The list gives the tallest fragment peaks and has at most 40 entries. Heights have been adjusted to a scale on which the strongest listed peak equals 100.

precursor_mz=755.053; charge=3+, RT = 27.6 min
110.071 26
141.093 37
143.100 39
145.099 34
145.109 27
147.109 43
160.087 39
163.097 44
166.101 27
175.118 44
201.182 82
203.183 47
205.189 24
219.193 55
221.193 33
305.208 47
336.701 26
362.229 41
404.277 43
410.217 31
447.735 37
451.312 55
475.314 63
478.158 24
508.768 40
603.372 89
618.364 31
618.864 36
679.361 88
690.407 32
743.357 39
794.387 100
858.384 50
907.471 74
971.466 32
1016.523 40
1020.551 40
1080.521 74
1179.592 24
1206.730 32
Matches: {"(itraq8)-GLQSM(ox)GADVLIDGGM(ox)VHAR": "high, 98%"}
PTMs: an iTRAQ 8-plex tag on the N-terminus, oxidation on M5 and oxidation on M15; Explained intensity: 48%; Bonds covered: 10 of 18; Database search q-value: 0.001; Taxon: Microcystis aeruginosa; Measured neutral mass: 2262.137 Da; Order not fixed by the main ion series: M5-D8, G13-A18
Labelled peaks: 794.387: y8-CH4SO, 603.372: b3, 679.361: y7-CH4SO, 1080.521: b8, 907.471: y9-CH4SO, 475.314: b2, 858.384: y8, 175.118: y1, 362.229: b1, 1020.551: y10-CH4SO, 1016.523: b8-CH4SO, 743.357: y7, 971.466: y9, 690.407: b4, 110.071: imm. H, 1179.592: b9

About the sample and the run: Organism of origin: Microcystis aeruginosa. Sample conditions: strain: FACHB-905; material: cells; medium: BG-11 with varied phosphorus; time: 7 days; mixed conditions: phosphorus 5.4 mg/L (2 replicates), 0.054 mg/L (3 replicates), 0 mg/L (3 replicates); fraction: SCX fraction 10. enzyme=trypsin. Acquisition details: instrument Q Exactive HF, fragmentation HCD.